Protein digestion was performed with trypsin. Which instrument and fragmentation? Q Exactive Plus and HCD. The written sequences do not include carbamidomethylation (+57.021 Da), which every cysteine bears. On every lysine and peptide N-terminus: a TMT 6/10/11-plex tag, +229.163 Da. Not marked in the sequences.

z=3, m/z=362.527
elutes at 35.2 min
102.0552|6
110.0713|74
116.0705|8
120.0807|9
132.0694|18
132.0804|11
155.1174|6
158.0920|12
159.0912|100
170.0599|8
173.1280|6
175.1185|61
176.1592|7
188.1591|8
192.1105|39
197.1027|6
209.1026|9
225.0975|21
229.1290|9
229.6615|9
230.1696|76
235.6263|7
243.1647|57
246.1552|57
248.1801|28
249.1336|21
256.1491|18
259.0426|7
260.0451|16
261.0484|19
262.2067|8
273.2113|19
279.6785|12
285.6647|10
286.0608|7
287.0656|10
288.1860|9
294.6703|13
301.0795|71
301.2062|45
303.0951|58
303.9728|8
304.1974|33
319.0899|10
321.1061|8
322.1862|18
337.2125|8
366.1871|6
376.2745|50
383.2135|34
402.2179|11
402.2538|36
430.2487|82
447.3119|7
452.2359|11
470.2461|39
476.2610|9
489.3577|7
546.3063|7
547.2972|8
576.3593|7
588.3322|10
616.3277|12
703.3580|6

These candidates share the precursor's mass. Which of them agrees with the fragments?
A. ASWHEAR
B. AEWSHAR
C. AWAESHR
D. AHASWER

Chosen: B (AEWSHAR). Matching b and y ions: 3 for A, 10 for B, 2 for C and 2 for D.

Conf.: 0.99
Fragment assignments:
* 102.06 = immonium E
* 110.07 = immonium H
* 158.09 = y1-NH3+
* 159.09 = immonium W
* 175.12 = y1+
* 192.11 = y3++
* 197.10 = int(SH-CO)
* 209.10 = int(HA)
* 225.10 = int(SH)
* 229.13 = y2-NH3+
* 230.17 = tag ion
* 235.63 = y4++
* 246.16 = y2+
* 273.21 = a1+
* 301.21 = b1+
* 366.19 = y3-NH3+
* 383.21 = y3+
* 402.25 = a2+
* 430.25 = b2+
* 452.24 = y4-H2O+
* 470.25 = y4+
* 588.33 = a3+
* 616.33 = b3+
* 703.36 = b4+